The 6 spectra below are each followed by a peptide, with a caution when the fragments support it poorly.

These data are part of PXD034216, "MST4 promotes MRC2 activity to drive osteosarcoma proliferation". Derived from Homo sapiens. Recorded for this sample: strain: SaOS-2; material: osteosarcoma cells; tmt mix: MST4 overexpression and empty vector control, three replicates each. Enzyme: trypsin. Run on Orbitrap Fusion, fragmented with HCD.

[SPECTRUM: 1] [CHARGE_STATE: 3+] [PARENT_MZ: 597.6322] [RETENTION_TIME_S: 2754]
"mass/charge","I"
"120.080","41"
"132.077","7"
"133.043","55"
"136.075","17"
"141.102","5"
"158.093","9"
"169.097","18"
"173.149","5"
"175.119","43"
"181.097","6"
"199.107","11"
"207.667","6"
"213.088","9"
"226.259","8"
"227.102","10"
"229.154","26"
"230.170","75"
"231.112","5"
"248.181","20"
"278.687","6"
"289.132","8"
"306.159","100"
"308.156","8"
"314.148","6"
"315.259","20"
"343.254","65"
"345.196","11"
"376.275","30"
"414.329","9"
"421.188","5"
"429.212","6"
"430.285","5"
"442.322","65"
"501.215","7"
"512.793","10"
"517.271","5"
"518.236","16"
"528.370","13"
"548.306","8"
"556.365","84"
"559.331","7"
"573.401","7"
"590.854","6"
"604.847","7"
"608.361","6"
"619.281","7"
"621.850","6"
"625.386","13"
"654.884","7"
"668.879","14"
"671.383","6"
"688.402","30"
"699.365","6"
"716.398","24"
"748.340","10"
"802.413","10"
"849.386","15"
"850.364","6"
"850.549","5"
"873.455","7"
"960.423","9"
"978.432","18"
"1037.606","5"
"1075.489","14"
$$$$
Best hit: (tmt)-LVNC(cam)PET(-h2o)FTPDMR
Certainty: 55%
Next best: (tmt)-LVNC(cam)PETFT(-h2o)PDMR 30%
The peaks do not settle the modification site.
Protein: Pyruvate dehydrogenase phosphatase regulatory subunit, mitochondrial (PDPR, Q8NCN5) | Protein positions: 354-366
Fragment assignments, taking the likeliest candidate:
120.080,immonium F
133.043,immonium C(cam)
158.093,y1-NH3+
175.119,y1+
181.097,TP-H2O internal
199.107,TP internal
213.088,ET(-h2o) internal
227.102,PE internal
230.170,whole tag
231.112,T(-h2o)F internal
289.132,y2-NH3+
306.159,y2+
315.259,a1+
343.254,b1+
414.329,a2+
421.188,y3+
429.212,T(-h2o)FTP internal
442.322,b2+
501.215,y4-NH3+
518.236,y4+
528.370,a3+
556.365,b3+
619.281,y5+
688.402,a4+
699.365,b4-NH3+
716.398,b4+
748.340,y6-H2O+
849.386,y7+
960.423,y8-H2O+
978.432,y8+
1075.489,y9+

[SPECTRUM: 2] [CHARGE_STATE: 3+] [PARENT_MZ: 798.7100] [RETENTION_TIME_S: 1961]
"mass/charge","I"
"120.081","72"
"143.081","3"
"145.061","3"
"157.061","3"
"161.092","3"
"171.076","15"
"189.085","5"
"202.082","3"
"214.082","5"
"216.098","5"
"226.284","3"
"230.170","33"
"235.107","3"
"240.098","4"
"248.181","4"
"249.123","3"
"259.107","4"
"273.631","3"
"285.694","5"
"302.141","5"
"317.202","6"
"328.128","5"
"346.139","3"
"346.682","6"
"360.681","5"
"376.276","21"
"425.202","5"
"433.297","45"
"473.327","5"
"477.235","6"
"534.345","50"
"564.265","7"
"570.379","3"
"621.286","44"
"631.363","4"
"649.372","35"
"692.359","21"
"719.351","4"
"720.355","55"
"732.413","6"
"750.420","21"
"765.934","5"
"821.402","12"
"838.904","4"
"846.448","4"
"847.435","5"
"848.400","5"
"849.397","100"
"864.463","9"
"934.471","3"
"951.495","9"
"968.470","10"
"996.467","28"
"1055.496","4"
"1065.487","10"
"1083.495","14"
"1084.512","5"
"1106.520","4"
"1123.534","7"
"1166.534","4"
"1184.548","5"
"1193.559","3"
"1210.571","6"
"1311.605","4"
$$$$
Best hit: (tmt)-SC(cam)SGVEFSTSGS(fo)SNTDTGK(tmt)
Certainty: 80%
Next best: (tmt)-SC(cam)SGVEFSTS(fo)GSSNTDTGK(tmt) 10%
The peaks do not settle the modification site.
Protein: Non-selective voltage-gated ion channel VDAC2 (VDAC2, P45880) | Protein positions: 46-64
Fragment assignments, taking the likeliest candidate:
120.081,immonium F
145.061,SG internal
161.092,ST-CO internal
171.076,ST-H2O internal
189.085,ST internal
202.082,SN internal
216.098,NT internal
230.170,whole tag
235.107,FS internal
317.202,b1+
376.276,y1+
433.297,y2+
477.235,b2+
534.345,y3+
564.265,b3+
621.286,b4+
631.363,y4-H2O+
649.372,y4+
692.359,a5+
720.355,b5+
732.413,y5-H2O+
750.420,y5+
821.402,a6+
846.448,y6-H2O+
847.435,y6-NH3+
849.397,b6+
864.463,y6+
934.471,y7-NH3+
951.495,y7+
968.470,a7+
996.467,b7+
1055.496,a8+
1065.487,b8-H2O+
1083.495,b8+
1106.520,y9-NH3+
1123.534,y9+
1166.534,b9-H2O+
1184.548,b9+
1193.559,y10-NH3+
1210.571,y10+

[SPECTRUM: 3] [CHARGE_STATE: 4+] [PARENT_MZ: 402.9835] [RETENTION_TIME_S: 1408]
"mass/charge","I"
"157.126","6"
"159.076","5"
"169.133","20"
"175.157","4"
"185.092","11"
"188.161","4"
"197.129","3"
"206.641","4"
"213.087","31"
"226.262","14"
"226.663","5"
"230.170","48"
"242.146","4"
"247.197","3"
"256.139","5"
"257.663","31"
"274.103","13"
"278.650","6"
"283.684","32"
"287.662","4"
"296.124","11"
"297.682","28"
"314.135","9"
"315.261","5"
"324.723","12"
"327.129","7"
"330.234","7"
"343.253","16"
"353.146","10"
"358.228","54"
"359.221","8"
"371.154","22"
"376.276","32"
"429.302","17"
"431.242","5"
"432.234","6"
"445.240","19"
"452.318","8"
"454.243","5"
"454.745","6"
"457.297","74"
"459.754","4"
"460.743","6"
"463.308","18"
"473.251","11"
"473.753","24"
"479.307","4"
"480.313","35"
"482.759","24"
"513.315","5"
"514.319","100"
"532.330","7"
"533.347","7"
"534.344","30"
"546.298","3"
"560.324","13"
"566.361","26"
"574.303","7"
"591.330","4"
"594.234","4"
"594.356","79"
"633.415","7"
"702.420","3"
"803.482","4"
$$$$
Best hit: (tmt)-QVHPDTGIS(-h2o)SK(tmt)
Certainty: 65%
Next best: (tmt)-QVHPDT(-h2o)GISSK(tmt) 15%
The peaks do not settle the modification site.
Fragment assignments, taking the likeliest candidate:
159.076,TG internal
185.092,PD-CO internal
213.087,PD internal
230.170,whole tag
257.663,y3-H2O++
274.103,DTG internal
296.124,PDT-H2O internal
297.682,b3++
314.135,PDT internal
330.234,a1+
358.228,b1+
371.154,PDTG internal
376.276,y1+
429.302,a2+
445.240,b6-H2O++
454.243,b6++
454.745,b6++ iso1
457.297,b2+
459.754,y7++
463.308,y2+
473.753,b7-H2O++
482.759,b7++
514.319,y3-H2O+
532.330,y3+
566.361,a3+
594.356,b3+
803.482,y6+

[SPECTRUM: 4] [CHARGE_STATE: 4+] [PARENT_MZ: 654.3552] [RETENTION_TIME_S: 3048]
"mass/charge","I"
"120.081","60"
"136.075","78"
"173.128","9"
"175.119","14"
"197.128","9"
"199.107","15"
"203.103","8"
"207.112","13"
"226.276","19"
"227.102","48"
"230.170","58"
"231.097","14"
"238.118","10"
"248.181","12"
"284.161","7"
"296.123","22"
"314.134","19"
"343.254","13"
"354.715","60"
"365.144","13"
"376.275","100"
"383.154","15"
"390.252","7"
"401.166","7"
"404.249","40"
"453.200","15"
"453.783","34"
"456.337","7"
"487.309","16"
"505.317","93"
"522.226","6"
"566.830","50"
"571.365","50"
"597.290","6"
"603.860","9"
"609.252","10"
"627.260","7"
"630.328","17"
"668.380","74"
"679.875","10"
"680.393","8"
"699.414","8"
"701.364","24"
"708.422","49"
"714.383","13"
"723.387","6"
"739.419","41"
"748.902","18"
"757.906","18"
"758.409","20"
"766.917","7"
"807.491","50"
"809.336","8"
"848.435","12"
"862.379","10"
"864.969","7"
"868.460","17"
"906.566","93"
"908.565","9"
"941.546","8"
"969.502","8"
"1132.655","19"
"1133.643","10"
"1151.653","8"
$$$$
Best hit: (tmt)-IIDHVVPEPESSLTEAYEK(tmt)
Certainty: 99%
Elemental formula: C112[13C]8H190N24[15N]2O38 | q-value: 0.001 | Protein: Dihydropyrimidinase-related protein 3 (DPYSL3, Q14195) | Protein positions: 104-122 | Termini: one end was not made by the enzyme
Fragment assignments:
136.075,immonium Y
197.128,VP internal
199.107,PE-CO internal
203.103,TE-CO internal
227.102,PE internal
230.170,whole tag
231.097,TE internal
296.123,PES-H2O internal
314.134,PES internal
343.254,b1+
354.715,b4++
376.275,y1+
401.166,PESS internal
404.249,b5++
453.200,PEPE internal
453.783,b6++
456.337,b2+
487.309,y2-H2O+
505.317,y2+
566.830,b8++
571.365,b3+
627.260,PEPESS internal
668.380,y3+
679.875,b10++
708.422,b4+
714.383,b11-H2O++
723.387,b11++
739.419,y4+
757.906,b12-H2O++
758.409,b12-H2O++ iso1
766.917,b12++
807.491,b5+
864.969,b14-H2O++
868.460,y5+
906.566,b6+
969.502,y6+
1132.655,b8+

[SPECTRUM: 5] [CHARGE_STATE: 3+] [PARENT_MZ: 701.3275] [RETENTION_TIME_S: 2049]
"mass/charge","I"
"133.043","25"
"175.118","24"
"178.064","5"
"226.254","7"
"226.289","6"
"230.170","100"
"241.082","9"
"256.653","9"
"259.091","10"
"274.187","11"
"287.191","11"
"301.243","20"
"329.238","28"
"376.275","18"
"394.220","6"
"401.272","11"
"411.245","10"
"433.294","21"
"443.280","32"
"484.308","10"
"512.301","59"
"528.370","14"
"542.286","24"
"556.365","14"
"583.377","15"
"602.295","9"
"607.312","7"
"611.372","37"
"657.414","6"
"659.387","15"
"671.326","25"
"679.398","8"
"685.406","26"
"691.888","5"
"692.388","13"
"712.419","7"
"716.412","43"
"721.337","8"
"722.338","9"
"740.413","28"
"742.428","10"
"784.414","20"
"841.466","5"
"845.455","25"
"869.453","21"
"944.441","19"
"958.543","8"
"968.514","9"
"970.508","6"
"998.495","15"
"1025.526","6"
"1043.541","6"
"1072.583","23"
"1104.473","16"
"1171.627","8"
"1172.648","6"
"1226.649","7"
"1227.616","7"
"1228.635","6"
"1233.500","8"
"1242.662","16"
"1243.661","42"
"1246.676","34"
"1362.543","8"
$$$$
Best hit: (tmt)-GPQVEEEC(cam)C(cam)LEMHVR
Certainty: 99%
Elemental formula: C83[13C]4H141N24[15N]O29S3 | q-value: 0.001 | Protein: Protein-arginine deiminase type-2 (PADI2, Q9Y2J8) | Protein positions: 605-619 | Termini: one end was not made by the enzyme
Fragment assignments:
133.043,immonium C(cam)
175.118,y1+
230.170,whole tag
274.187,y2+
287.191,b1+
394.220,y3-NH3+
411.245,y3+
484.308,a3+
512.301,b3+
542.286,y4+
583.377,a4+
611.372,b4+
671.326,y5+
712.419,a5+
740.413,b5+
784.414,y6+
869.453,b6+
944.441,y7+
998.495,b7+
1104.473,y8+
1362.543,y10+

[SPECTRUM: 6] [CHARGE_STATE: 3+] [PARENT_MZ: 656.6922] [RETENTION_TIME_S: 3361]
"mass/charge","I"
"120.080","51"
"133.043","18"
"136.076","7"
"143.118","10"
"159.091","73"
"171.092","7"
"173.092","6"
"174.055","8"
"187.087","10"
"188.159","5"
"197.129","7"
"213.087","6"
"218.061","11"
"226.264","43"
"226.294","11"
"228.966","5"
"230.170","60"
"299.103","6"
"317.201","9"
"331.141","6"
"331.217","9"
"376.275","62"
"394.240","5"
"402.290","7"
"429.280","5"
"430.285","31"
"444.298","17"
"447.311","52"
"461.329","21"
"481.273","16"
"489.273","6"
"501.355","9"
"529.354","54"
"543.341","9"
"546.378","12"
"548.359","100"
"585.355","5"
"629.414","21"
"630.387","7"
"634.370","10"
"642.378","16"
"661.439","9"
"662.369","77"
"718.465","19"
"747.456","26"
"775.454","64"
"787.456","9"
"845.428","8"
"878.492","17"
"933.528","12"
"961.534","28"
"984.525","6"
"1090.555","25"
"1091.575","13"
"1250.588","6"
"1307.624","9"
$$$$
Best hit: (tmt)-TLW(diox)IWEC(cam)GITAK(tmt)
Certainty: 90%
Elemental formula: C85[13C]8H144N18[15N]2O24S | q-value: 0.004 | Protein: Ribonuclease inhibitor (RNH1, P13489) | Protein positions: 260-271
Fragment assignments:
133.043,immonium C(cam)
159.091,immonium W
173.092,TA internal
230.170,whole tag
331.141,C(cam)GI internal
331.217,b1+
376.275,y1+
430.285,y2-NH3+
444.298,b2+
447.311,y2+
548.359,y3+
634.370,a3+
661.439,y4+
662.369,b3+
718.465,y5+
747.456,a4+
775.454,b4+
878.492,y6+
961.534,b5+
1307.624,b8+